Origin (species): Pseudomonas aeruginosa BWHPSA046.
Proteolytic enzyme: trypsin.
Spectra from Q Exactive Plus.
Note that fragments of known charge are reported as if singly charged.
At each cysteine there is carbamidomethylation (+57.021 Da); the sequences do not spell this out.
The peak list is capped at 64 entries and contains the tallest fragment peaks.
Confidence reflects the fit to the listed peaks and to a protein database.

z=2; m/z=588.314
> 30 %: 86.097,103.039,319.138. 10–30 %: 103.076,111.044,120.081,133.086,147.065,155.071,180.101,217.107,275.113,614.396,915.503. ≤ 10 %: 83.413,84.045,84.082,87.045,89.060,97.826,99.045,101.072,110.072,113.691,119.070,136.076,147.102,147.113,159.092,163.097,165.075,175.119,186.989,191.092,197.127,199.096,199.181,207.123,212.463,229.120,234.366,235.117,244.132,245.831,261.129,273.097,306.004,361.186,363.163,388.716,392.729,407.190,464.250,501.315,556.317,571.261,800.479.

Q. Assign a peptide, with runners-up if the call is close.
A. LM(+15.99)DWINVIR (confidence 0.99)

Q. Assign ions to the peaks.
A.
Imm-L/I	86.097
Imm-W	159.092
y1	175.119
b2-CH4SO	197.127
b2	261.129
y4	501.315
p-CH4SO++	556.317
y5	614.396
y6	800.479
y7	915.503

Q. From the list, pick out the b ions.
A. b2.